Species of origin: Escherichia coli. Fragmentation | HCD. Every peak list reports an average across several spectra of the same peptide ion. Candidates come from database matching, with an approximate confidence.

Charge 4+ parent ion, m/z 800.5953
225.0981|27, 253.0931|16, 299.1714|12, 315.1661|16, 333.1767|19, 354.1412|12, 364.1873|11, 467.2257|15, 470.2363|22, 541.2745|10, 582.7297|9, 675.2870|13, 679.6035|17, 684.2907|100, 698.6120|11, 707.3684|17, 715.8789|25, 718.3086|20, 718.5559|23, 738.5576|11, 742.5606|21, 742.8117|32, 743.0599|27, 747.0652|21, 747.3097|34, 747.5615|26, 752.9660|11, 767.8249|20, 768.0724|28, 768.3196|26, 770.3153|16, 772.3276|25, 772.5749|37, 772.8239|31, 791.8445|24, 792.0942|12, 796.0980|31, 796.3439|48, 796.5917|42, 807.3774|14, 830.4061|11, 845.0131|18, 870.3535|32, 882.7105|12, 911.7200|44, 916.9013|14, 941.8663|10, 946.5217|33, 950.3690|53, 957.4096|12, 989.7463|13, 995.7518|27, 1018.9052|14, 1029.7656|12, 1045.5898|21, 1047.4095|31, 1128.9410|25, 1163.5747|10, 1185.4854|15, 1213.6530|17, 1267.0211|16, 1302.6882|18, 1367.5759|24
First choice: LTN[+0.9840]HSLYLYGHC[+57.0215]AEGDC[+57.0215]REDEHAHEGK
Confidence: very strong
Other candidates: none in contention
Modified residues: deamidation on N3, carbamidomethylation on C12 and carbamidomethylation on C17; Species: Escherichia coli; Order taken from the database: A13-E14, G15-D16, C17-D20, E21-H22, E25-K27
Identified fragments: {"internal-HS": 225.0981, "internal-N[+0.9840]H": 253.0931, "y3-H2O+": 315.1661, "y3+": 333.1767, "internal-TN[+0.9840]H": 354.1412, "internal-SLY": 364.1873, "b4+": 467.2257, "y4+": 470.2363, "y5+": 541.2745, "y11-H2O++": 675.2870, "y17+++": 679.6035, "y11++": 684.2907, "y18+++": 698.6120, "y24++++": 718.3086, "y24++++ isotope": 718.5559, "y25++++": 747.0652, "y25++++ isotope": 747.3097, "y25++++ 2nd isotope": 747.5615, "y19+++": 752.9660, "y13++": 770.3153, "y26++++": 772.3276, "y26++++ isotope": 772.5749, "y26++++ 2nd isotope": 772.8239, "p-H2O++++": 796.0980, "p-NH3++++": 796.3439, "p-NH3++++ isotope": 796.5917, "y7+": 807.3774, "b7+": 830.4061, "y21+++": 845.0131, "y15++": 870.3535, "y22+++": 882.7105, "y23+++": 911.7200, "b16++": 916.9013, "y16-NH3++": 941.8663, "y16++": 950.3690, "y24+++": 957.4096, "y25+++": 995.7518, "y17++": 1018.9052, "y18++": 1047.4095, "y19++": 1128.9410, "b10+": 1163.5747, "y20++": 1185.4854, "y21++": 1267.0211, "y11+": 1367.5759}